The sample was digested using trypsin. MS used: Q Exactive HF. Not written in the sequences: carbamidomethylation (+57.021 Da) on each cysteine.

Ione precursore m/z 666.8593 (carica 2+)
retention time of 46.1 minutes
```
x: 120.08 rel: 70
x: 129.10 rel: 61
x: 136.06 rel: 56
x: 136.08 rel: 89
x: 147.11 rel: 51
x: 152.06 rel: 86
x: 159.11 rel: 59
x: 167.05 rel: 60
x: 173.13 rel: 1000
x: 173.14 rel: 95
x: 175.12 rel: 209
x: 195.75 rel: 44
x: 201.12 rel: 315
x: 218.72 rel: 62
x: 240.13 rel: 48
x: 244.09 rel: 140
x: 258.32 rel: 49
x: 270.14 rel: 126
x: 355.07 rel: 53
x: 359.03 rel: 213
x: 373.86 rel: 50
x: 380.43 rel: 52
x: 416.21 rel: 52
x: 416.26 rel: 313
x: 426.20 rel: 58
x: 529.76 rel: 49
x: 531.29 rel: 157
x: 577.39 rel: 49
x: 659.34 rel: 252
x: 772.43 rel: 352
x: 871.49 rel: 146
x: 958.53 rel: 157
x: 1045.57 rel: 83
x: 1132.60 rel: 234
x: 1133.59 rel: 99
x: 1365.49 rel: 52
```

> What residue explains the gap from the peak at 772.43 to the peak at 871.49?
A difference of 99.06 is observed; it matches valine (V), residue mass 99.07.

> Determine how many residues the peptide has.
It contains 12 residues.

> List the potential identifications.
SLSSSVLQDQLR, probability 0.99

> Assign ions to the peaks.
* 175.12 = y1
* 416.26 = y3
* 531.29 = y4
* 659.34 = y5
* 772.43 = y6
* 871.49 = y7
* 958.53 = y8
* 1045.57 = y9
* 1132.60 = y10
* 201.12 = b2
* 270.14 = b3-H2O
* 173.13 = a2
* 244.09 = QD internal

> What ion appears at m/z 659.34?
The annotation at m/z 659.34 is y5, which stands for the last 5 residues (QDQLR), charge 1+.

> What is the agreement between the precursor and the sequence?
Since the calculated m/z is 666.8595, the error works out to -0.3 ppm.